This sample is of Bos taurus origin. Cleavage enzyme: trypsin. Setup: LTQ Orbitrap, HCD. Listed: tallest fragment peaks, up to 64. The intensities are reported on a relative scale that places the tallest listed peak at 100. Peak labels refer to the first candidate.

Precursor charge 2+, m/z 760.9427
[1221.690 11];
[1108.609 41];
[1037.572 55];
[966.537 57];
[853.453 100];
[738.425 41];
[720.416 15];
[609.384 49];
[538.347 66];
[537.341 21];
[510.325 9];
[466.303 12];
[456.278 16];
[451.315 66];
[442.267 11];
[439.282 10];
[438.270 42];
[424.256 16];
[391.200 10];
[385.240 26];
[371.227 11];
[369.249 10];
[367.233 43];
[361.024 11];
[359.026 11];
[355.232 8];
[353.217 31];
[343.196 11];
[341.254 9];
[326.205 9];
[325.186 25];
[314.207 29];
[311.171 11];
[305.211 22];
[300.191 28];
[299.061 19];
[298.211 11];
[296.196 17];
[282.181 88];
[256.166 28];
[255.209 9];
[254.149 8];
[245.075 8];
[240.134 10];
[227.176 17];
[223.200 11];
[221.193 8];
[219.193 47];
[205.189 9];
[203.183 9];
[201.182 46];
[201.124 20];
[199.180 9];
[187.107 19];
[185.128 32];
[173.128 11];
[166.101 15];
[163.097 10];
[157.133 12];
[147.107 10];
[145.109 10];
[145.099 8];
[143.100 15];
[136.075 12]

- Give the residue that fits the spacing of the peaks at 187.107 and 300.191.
  The difference is 113.084, which corresponds to leucine or isoleucine (L/I), residue mass 113.084.

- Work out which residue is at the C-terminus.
  Residue: lysine (K).

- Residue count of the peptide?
  It contains 12 residues.

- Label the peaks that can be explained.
  451.315  y1
538.347  y2
609.384  y3
738.425  y4
853.453  y5
966.537  y6
1037.572  y7
1108.609  y8
1221.690  y9
187.107  b2
300.191  b3
720.416  y4-18
282.181  b3-18
466.303  b5-18
537.341  b6-18
157.133  internal LA-28
173.128  internal SI-28
185.128  internal LA
199.180  internal IL-28
201.124  internal SI
227.176  internal IL
245.075  internal DE
256.166  internal LAA
296.196  internal SIL-18
298.211  internal ILA
314.207  internal SIL
369.249  internal ILAA
385.240  internal SILA
305.211  whole tag

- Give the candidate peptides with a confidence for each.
  1. VSILAAIDEASK[iTRAQ8plex] (99%)

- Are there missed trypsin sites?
  No missed sites.

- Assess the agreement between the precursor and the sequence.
  Calculated m/z: 760.9455; error: -3.7 ppm.

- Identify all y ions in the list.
  y1, y2, y3, y4, y5, y6, y7, y8 and y9.